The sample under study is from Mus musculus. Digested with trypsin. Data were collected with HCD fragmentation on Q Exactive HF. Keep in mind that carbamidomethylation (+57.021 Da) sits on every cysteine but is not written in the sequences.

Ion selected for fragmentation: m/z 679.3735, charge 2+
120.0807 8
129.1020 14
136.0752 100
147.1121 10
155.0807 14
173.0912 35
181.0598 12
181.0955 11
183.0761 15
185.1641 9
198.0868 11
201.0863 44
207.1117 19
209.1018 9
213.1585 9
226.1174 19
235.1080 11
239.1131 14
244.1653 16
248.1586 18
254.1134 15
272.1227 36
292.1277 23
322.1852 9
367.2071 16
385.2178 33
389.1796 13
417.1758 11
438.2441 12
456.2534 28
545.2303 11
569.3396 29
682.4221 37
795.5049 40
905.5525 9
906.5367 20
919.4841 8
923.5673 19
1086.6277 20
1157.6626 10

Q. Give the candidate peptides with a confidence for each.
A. EAAYQLLLAHTK
Estimated confidence: near certain
Other possibilities: -

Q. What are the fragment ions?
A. 129.1020 (y1-H2O), 136.0752 (Y immonium), 147.1121 (y1), 173.0912 (a2), 183.0761 (b2-H2O), 201.0863 (b2), 207.1117 (int. AY-CO), 209.1018 (int. AH), 235.1080 (int. AY), 239.1131 (int. HT), 248.1586 (y2), 254.1134 (b3-H2O), 272.1227 (b3), 292.1277 (int. YQ), 322.1852 (int. LAH), 367.2071 (y3-H2O), 385.2178 (y3), 417.1758 (b4-H2O), 438.2441 (y4-H2O), 456.2534 (y4), 545.2303 (b5-H2O), 569.3396 (y5), 682.4221 (y6), 795.5049 (y7), 905.5525 (y8-H2O), 906.5367 (y8-NH3), 923.5673 (y8), 1086.6277 (y9), 1157.6626 (y10)

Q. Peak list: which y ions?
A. y1, y2, y3, y4, y5, y6, y7, y8, y9 and y10.